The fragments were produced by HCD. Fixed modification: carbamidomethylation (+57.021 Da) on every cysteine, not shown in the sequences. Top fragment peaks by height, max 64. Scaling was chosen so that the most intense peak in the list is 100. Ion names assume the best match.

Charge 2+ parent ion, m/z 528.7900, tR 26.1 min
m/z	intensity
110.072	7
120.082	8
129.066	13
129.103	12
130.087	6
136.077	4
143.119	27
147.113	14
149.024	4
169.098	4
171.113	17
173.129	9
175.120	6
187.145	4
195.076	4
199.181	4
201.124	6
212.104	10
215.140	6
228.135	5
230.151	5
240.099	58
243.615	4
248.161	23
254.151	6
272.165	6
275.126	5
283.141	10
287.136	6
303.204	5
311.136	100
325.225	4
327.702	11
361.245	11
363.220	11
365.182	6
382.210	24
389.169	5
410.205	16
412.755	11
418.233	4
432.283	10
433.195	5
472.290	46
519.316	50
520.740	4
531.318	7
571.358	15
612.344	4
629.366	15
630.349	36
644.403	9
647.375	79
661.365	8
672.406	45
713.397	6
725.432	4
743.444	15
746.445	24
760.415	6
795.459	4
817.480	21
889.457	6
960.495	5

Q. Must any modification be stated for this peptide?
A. Yes, it is modified: cyclisation to pyroglutamate on the N-terminus.

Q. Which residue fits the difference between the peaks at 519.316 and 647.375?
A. The interval measures 128.059 and matches glutamine (Q), residue mass 128.059.

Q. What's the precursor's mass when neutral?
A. In daltons, 1055.565, from (m/z − 1.00728) × 2.

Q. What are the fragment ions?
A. 147.113 y1 +K, 248.161 y2 +T, 361.245 y3 +L, 432.283 y4 +A, 519.316 y5 +S, 647.375 y6 +Q, 746.445 y7 +V, 817.480 y8 +A, 240.099 b2 +(pyro)-QQ, 311.136 b3 +A, 410.205 b4 +V, 129.103 y1-H2O, 130.087 y1-NH3, 230.151 y2-H2O, 629.366 y6-H2O, 630.349 y6-NH3, 212.104 a2, 283.141 a3, 382.210 a4, 143.119 internal AV-CO, 171.113 internal AV, 187.145 internal LT-CO, 215.140 internal LT, 228.135 internal VQ, 287.136 internal QSA

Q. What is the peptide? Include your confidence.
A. (pyro)-QQAVQSALTK
Confidence: secure, 99%

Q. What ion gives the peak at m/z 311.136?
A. Peak at m/z 311.136, assigned b3: the first 3 residues (QQA), charge 1+.

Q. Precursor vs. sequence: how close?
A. Calculated m/z 528.7878 implies an error of +4.1 ppm.